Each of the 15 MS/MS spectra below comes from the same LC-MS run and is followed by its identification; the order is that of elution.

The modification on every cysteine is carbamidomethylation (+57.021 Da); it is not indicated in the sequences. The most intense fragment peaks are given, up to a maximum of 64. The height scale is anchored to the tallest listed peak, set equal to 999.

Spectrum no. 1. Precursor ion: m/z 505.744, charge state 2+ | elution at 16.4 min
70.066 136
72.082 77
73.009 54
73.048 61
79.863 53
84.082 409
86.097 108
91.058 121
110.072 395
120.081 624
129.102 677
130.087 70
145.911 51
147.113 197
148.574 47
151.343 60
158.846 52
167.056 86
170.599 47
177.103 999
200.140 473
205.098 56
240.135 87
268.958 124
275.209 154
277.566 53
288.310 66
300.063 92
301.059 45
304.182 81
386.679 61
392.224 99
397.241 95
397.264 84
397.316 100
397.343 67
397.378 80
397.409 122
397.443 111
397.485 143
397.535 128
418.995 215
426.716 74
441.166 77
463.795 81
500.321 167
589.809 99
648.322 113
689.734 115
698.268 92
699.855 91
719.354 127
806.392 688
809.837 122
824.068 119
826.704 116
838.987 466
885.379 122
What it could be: {"GFSADEEKK": 0.99}
Matched intensity: 43%
Cleavages seen: 5 of 8
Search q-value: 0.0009
Precursor neutral mass: 1009.473 Da
Fragment annotation: 84.082 immonium K-17, 120.081 immonium F, 129.102 y1-18, 130.087 y1-17, 147.113 y1, 177.103 a2, 205.098 b2, 275.209 y2, 648.322 y5, 719.354 y6, 806.392 y7

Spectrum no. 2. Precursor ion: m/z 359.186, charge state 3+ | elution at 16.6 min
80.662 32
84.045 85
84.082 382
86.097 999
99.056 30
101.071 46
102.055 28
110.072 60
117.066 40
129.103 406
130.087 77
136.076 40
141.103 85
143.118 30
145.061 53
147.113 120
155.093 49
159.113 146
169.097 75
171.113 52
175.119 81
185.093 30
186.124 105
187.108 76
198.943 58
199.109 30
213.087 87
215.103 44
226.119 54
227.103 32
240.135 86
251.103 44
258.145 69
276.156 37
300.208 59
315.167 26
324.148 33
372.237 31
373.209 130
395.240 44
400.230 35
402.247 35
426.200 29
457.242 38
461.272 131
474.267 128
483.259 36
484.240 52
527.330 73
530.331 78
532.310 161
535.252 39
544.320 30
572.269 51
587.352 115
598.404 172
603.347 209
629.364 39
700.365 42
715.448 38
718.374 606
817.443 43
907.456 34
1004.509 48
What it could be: {"APDYKQPEK": 0.90}
Matched intensity: 30%
Cleavages seen: 6 of 8
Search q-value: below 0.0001
Precursor neutral mass: 1074.536 Da
Fragment annotation: 84.045 immonium E-18, 84.082 immonium K-17, 101.071 immonium Q, 102.055 immonium E, 129.103 y1-18, 130.087 y1-17, 136.076 immonium Y, 141.103 a2, 147.113 y1, 169.097 b2, 187.108 y3^2+, 258.145 y2-18, 276.156 y2, 373.209 y3, 483.259 y4-18, 484.240 y4-17, 629.364 y5, 907.456 y7, 1004.509 y8

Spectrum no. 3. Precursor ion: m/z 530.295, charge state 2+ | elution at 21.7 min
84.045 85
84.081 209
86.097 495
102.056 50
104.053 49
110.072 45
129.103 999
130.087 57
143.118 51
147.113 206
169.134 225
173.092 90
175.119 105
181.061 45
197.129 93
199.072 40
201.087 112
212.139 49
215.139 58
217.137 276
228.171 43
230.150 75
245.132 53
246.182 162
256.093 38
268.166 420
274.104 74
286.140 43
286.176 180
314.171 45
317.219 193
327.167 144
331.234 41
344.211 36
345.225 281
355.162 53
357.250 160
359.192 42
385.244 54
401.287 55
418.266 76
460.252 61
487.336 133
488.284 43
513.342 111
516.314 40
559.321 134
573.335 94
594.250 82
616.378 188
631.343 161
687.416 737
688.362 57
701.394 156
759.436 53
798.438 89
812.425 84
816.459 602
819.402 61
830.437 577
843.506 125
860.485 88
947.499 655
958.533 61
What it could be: {"TKEQIDGIR": 0.99}
Matched intensity: 25%
Cleavages seen: 7 of 8
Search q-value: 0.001
Precursor neutral mass: 1058.575 Da
Fragment annotation: 84.045 immonium E-18, 84.081 immonium K-17, 86.097 immonium L/I, 102.056 immonium E, 175.119 y1, 212.139 b2-18, 230.150 b2, 286.140 int. IDG, 345.225 y3, 359.192 b3, 460.252 y4, 573.335 y5, 701.394 y6, 812.425 y7-18, 830.437 y7, 958.533 y8

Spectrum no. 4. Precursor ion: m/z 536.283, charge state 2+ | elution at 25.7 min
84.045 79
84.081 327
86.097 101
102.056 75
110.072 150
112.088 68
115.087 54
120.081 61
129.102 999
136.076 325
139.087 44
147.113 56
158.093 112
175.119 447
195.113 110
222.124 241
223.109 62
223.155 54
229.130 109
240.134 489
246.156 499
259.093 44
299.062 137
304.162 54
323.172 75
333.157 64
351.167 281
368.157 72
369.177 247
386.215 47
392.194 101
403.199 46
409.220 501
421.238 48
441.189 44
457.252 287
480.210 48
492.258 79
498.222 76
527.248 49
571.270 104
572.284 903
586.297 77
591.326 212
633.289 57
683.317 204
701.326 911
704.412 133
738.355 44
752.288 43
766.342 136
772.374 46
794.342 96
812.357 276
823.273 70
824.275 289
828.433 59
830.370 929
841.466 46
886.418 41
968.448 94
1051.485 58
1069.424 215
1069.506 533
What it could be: {"TEHIVGPYR": 0.90}
Matched intensity: 16%
Cleavages seen: 5 of 8
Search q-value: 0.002
Precursor neutral mass: 1070.551 Da
Fragment annotation: 84.045 immonium E-18, 86.097 immonium L/I, 102.056 immonium E, 110.072 immonium H, 112.088 immonium R-17, 136.076 immonium Y, 158.093 y1-17, 175.119 y1, 368.157 b3, 421.238 y7^2+, 492.258 y4, 591.326 y5, 704.412 y6, 841.466 y7

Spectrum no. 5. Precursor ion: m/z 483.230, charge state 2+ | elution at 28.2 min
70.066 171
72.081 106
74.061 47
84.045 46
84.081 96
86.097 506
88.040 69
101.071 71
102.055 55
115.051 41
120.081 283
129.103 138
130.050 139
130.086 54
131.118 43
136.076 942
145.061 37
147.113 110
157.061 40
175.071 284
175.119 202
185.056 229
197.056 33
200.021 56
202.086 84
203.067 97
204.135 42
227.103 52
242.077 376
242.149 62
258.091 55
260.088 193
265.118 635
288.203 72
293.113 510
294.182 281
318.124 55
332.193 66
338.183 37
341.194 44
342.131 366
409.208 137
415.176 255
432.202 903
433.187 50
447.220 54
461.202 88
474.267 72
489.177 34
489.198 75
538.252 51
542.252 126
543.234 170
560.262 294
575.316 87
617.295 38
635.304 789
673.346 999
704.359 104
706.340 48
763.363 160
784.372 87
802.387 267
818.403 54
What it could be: {"YEIQPCR": 0.99}
Matched intensity: 54%
Cleavages seen: 5 of 6
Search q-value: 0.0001
Precursor neutral mass: 964.445 Da
Fragment annotation: 70.066 immonium P, 84.045 immonium E-18, 86.097 immonium L/I, 101.071 immonium Q, 102.055 immonium E, 136.076 immonium Y, 175.119 y1, 242.149 int. IQ, 258.091 int. PC, 265.118 a2, 293.113 b2, 318.124 y2-17, 415.176 y3-17, 432.202 y3, 542.252 y4-18, 543.234 y4-17, 560.262 y4, 673.346 y5, 784.372 y6-18, 802.387 y6
Probable co-eluting peptide: DSGAPEDFK (2+), giving 147.113 y1, 203.067 b2, 260.088 b3, 294.182 y2, 409.208 y3, 538.252 y4, 635.304 y5, 706.340 y6, 763.363 y7

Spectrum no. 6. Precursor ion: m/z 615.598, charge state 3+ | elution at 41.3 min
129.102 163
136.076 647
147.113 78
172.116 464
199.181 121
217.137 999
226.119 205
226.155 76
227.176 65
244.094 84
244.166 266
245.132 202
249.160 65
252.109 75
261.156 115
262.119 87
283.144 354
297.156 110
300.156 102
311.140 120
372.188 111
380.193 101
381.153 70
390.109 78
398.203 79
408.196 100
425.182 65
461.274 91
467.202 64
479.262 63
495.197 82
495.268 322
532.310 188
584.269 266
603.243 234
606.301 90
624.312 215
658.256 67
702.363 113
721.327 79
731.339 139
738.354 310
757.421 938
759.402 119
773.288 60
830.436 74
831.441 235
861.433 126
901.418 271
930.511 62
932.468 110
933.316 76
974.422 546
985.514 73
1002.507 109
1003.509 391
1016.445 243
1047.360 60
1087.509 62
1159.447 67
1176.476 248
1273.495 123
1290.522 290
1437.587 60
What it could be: {"MIYFNCDYNEGGHPK": 0.99}
Matched intensity: 50%
Cleavages seen: 11 of 14
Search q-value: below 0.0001
Precursor neutral mass: 1843.772 Da
Fragment annotation: 129.102 y1-18, 136.076 immonium Y, 147.113 y1, 217.137 a2, 226.155 y2-18, 244.094 int. NE, 244.166 y2, 245.132 b2, 252.109 int. GGH, 262.119 int. FN, 283.144 int. YF-28, 311.140 int. YF, 381.153 int. EGGH, 390.109 int. NCD, 408.196 b3, 425.182 int. YFN, 495.268 y5, 606.301 y6-18, 624.312 y6, 721.327 y7-17, 738.354 y7, 901.418 y8, 1016.445 y9, 1159.447 y10-17, 1176.476 y10, 1273.495 y11-17, 1290.522 y11, 1437.587 y12

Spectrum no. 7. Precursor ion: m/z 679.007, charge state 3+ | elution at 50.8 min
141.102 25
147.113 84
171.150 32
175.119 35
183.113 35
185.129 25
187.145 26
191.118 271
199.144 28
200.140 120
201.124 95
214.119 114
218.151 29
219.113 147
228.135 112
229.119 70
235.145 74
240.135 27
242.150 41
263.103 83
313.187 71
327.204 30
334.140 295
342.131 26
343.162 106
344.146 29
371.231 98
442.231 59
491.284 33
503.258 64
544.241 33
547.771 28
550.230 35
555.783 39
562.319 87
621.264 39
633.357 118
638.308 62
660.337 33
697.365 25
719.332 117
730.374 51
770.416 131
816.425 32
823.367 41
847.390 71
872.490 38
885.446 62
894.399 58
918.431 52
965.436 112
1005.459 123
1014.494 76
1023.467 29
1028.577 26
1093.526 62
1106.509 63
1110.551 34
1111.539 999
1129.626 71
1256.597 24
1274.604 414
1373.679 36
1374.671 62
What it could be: {"IAGLNITM(ox)VTSAQTDQEAR": 0.90}
Matched intensity: 11%
Cleavages seen: 9 of 18
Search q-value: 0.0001
Precursor neutral mass: 2033.999 Da
Fragment annotation: 175.119 y1, 185.129 b2, 242.150 b3, 503.258 y4, 719.332 y6, 847.390 y7, 918.431 y8, 1005.459 y9, 1106.509 y10

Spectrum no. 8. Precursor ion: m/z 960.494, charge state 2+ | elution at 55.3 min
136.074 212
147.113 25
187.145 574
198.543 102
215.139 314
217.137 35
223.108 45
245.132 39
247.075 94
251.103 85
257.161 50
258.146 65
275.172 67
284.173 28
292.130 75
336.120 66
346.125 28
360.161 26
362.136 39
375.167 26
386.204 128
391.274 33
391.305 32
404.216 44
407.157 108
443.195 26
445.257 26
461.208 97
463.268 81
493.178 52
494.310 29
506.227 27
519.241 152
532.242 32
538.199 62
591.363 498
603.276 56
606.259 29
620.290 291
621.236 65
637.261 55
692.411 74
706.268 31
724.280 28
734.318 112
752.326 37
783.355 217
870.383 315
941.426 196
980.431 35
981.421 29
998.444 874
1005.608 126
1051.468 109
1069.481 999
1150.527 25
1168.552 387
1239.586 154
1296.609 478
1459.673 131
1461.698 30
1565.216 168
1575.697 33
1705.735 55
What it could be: {"YSYSAEDVSLLTPPLHK": 0.90}
Matched intensity: 13%
Cleavages seen: 7 of 16
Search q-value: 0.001
Precursor neutral mass: 1918.973 Da
Fragment annotation: 136.074 immonium Y, 147.113 y1, 223.108 a2, 251.103 b2, 284.173 y2, 494.310 y4, 591.363 y5, 692.411 y6, 1005.608 y9
Probable co-eluting peptide: TIMDYGAVAGASYTDEQK (2+), giving 215.139 b2, 275.172 y2, 404.216 y3, 461.208 b4, 519.241 y4, 620.290 y5, 752.326 b7, 783.355 y6, 870.383 y7, 941.426 y8, 998.444 y9, 1069.481 y10, 1168.552 y11, 1239.586 y12, 1296.609 y13, 1459.673 y14, 1705.735 y16

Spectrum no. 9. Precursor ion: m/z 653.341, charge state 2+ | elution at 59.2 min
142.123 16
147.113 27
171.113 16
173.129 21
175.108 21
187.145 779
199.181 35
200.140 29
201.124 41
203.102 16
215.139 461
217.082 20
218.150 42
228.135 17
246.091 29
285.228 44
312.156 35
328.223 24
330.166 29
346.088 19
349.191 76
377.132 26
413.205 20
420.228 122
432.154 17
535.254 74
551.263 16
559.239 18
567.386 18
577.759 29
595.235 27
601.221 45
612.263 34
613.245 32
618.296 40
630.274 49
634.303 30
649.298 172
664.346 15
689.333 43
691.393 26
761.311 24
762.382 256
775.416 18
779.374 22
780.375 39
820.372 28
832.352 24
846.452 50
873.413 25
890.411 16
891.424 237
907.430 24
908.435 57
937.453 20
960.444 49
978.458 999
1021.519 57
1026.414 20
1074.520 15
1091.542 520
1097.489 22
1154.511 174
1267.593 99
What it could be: {"TLISELNDAMAK": 0.99}
Matched intensity: 75%
Cleavages seen: 10 of 11
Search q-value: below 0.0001
Precursor neutral mass: 1304.667 Da
Fragment annotation: 147.113 y1, 187.145 a2, 200.140 y2-18, 201.124 y2-17, 215.139 b2, 217.082 int. SE, 218.150 y2, 228.135 int. LN, 312.156 int. ISE-18, 328.223 b3, 330.166 int. ISE, 349.191 y3, 420.228 y4, 432.154 int. NDAM, 535.254 y5, 649.298 y6, 762.382 y7, 873.413 y8-18, 891.424 y8, 960.444 y9-18, 978.458 y9, 1074.520 y10-17, 1091.542 y10
Probable co-eluting peptide: TTMMNIIGCMDRPSFGK (3+), giving 203.102 b2, 691.393 y6, 937.453 y8, 1097.489 y9, 1154.511 y10, 1267.593 y11

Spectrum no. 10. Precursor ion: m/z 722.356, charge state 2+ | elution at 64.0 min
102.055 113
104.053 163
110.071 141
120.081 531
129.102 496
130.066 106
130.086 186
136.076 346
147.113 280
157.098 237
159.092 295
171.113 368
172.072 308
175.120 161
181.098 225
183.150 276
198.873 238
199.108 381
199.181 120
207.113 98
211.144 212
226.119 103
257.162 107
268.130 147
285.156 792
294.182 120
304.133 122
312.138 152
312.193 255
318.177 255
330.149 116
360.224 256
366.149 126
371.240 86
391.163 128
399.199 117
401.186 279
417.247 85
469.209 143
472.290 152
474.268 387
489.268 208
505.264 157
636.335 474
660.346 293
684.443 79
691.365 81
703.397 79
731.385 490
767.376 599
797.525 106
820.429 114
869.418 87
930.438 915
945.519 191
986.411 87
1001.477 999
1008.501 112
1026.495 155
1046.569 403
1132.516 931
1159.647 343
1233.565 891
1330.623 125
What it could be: {"LPTMAYMFENVK": 0.99}
Matched intensity: 60%
Cleavages seen: 10 of 11
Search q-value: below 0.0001
Precursor neutral mass: 1442.697 Da
Fragment annotation: 102.055 immonium E, 104.053 immonium M, 120.081 immonium F, 129.102 y1-18, 130.086 y1-17, 136.076 immonium Y, 147.113 y1, 171.113 int. PT-28, 181.098 int. PT-18, 183.150 a2, 199.108 int. PT, 211.144 b2, 294.182 b3-18, 304.133 int. TMA, 312.138 int. PTM-18, 312.193 b3, 330.149 int. PTM, 360.224 y3, 366.149 int. MAY, 391.163 int. FEN, 401.186 int. PTMA, 489.268 y4, 636.335 y5, 767.376 y6, 930.438 y7, 1001.477 y8, 1132.516 y9, 1233.565 y10, 1330.623 y11
Probable co-eluting peptide: NGLLTTIAWGVGNK (2+), giving 172.072 b2, 285.156 b3, 318.177 y3, 417.247 y4, 474.268 y5, 660.346 y6, 731.385 y7, 945.519 y9, 1046.569 y10, 1159.647 y11

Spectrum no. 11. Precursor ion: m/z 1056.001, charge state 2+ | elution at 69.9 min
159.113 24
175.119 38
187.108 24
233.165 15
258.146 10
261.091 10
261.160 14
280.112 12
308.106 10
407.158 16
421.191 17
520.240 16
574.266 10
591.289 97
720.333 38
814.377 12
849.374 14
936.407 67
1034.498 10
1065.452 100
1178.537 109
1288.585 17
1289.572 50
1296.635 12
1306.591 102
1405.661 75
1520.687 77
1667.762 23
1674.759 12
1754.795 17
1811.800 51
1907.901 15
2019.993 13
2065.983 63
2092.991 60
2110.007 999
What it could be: {"SVLGSFDVQIESEEPFGDR": 0.99}
Matched intensity: 39%
Cleavages seen: 13 of 18
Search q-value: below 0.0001
Precursor neutral mass: 2109.987 Da
Fragment annotation: 159.113 a2, 175.119 y1, 187.108 b2, 258.146 int. LGS, 407.158 int. GSFD, 574.266 y5-17, 591.289 y5, 720.333 y6, 849.374 y7, 936.407 y8, 1065.452 y9, 1178.537 y10, 1288.585 y11-18, 1289.572 y11-17, 1306.591 y11, 1405.661 y12, 1667.762 y14, 1754.795 y15, 1811.800 y16

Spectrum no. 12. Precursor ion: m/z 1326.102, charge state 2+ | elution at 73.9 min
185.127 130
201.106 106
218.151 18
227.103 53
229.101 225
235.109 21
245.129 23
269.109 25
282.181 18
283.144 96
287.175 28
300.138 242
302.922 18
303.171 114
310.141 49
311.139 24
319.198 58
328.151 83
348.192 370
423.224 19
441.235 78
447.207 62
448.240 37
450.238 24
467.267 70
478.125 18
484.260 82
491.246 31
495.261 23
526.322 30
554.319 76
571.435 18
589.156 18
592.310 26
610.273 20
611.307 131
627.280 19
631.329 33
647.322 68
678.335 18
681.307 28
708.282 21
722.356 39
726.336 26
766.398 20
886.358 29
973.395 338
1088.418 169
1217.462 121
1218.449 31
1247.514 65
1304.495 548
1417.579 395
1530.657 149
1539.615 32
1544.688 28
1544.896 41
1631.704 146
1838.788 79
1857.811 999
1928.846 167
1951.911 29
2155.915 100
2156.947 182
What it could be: {"LAYFPMAPETLLSEDSCDYETAK": 0.99}
Matched intensity: 83%
Cleavages seen: 19 of 22
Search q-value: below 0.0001
Precursor neutral mass: 2650.189 Da
Fragment annotation: 185.127 b2, 201.106 int. PM-28, 218.151 y2, 227.103 int. PE, 229.101 int. PM, 235.109 int. AY, 245.129 int. FP, 283.144 int. YF-28, 300.138 int. PMA, 310.141 int. PET-18, 311.139 int. YF, 319.198 y3, 328.151 int. PET, 348.192 b3, 441.235 int. PETL, 447.207 int. FPMA, 448.240 y4, 467.267 a4, 478.125 int. DSCD, 495.261 b4, 554.319 int. PETLL, 592.310 b5, 611.307 y5, 627.280 int. PMAPET, 726.336 y6, 886.358 y7, 973.395 y8, 1088.418 y9, 1217.462 y10, 1304.495 y11, 1417.579 y12, 1530.657 y13, 1631.704 y14, 1857.811 y16, 1928.846 y17, 2156.947 y19

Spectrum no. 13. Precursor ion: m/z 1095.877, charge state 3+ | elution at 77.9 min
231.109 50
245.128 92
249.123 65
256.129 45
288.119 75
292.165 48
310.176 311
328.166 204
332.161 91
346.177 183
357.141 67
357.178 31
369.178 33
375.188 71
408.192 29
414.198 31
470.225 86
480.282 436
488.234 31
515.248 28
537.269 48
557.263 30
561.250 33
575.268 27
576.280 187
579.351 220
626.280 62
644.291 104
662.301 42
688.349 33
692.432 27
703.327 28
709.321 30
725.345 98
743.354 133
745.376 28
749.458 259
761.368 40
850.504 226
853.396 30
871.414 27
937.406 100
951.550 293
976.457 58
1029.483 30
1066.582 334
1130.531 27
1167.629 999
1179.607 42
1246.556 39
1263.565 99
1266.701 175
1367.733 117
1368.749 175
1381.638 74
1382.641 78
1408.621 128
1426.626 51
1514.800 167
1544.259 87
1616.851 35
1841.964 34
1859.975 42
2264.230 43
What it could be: {"SSVTGETVQSATDYPFTFTVTDTTGLVGIYK": 0.99}
Matched intensity: 77%
Cleavages seen: 19 of 30
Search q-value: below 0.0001
Precursor neutral mass: 3284.609 Da
Fragment annotation: 245.128 int. PF, 249.123 int. FT, 256.129 b3-18, 288.119 int. TGE, 292.165 y2-18, 310.176 y2, 328.166 int. PFT-18, 346.177 int. PFT, 357.178 b4-18, 375.188 b4, 408.192 int. YPF, 414.198 b5-18, 480.282 y4, 561.250 b6, 579.351 y5, 644.291 b7-18, 662.301 b7, 692.432 y6, 743.354 b8-18, 749.458 y7, 761.368 b8, 850.504 y8, 871.414 b9-18, 951.550 y9, 976.457 b10, 1029.483 b11-18, 1066.582 y10, 1130.531 b12-18, 1167.629 y11, 1246.556 b13-17, 1263.565 b13, 1266.701 y12, 1367.733 y13, 1408.621 b14-18, 1426.626 b14, 1514.800 y14, 1841.964 y17-18, 1859.975 y17

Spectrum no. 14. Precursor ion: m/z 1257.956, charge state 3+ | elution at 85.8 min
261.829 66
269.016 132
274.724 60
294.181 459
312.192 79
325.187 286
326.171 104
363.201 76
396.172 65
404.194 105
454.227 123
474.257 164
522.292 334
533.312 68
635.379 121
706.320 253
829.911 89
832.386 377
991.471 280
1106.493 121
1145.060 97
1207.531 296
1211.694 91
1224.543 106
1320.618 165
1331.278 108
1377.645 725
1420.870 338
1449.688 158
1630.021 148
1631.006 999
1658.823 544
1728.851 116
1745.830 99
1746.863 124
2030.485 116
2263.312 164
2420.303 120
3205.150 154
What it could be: {"DLPLTLPQVESYQPTGTGESPLAGITDWVNTSCPK": 0.90}
Matched intensity: 54%
Cleavages seen: 10 of 34
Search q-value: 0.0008
Precursor neutral mass: 3770.846 Da
Fragment annotation: 294.181 int. PLT-18, 312.192 int. PLT, 325.187 int. PQV, 326.171 b3, 404.194 y3, 454.227 int. PQVE, 522.292 b5-18, 635.379 b6-18, 706.320 y6, 829.911 y15^2+, 991.471 y8, 1106.493 y9, 1207.531 y10, 1320.618 y11, 1377.645 y12, 1658.823 y15, 1728.851 y16-17, 1745.830 y16

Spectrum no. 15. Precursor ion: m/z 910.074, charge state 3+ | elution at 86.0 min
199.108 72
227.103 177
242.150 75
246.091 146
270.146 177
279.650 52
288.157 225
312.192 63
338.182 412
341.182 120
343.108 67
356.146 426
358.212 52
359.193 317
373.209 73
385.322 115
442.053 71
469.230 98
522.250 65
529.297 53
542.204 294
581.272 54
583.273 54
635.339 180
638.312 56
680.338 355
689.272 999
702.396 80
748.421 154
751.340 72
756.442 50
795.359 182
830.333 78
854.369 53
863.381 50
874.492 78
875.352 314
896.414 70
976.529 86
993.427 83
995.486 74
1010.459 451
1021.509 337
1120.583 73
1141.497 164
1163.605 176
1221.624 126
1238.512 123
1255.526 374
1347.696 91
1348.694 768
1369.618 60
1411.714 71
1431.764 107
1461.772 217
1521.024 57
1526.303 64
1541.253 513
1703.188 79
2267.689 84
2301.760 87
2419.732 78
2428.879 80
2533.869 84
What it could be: {"QAMNNFWIPEEINMNTDVQDYR": 0.90}
Matched intensity: 42%
Cleavages seen: 8 of 21
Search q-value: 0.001
Precursor neutral mass: 2727.200 Da
Fragment annotation: 338.182 y2, 356.146 int. PEE, 469.230 int. IPEE, 542.204 b5-17, 581.272 y4, 583.273 int. PEEIN, 680.338 y5, 689.272 b6-17, 795.359 y6, 875.352 b7-17, 896.414 y7, 993.427 y8-17, 1010.459 y8, 1141.497 y9, 1238.512 y10-17, 1255.526 y10
Probable co-eluting peptide: SSLAIGQWEVILNSSSK (2+), giving 288.157 b3, 359.193 b4, 522.250 y5, 529.297 b6, 635.339 y6, 748.421 y7, 976.529 y9, 1347.696 y12

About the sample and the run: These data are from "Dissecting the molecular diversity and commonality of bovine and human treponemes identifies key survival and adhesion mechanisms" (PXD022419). Recorded for this sample: organism: Treponema phagedenis; material: cell pellet. The digestion used trypsin. MS instrument: Q Exactive.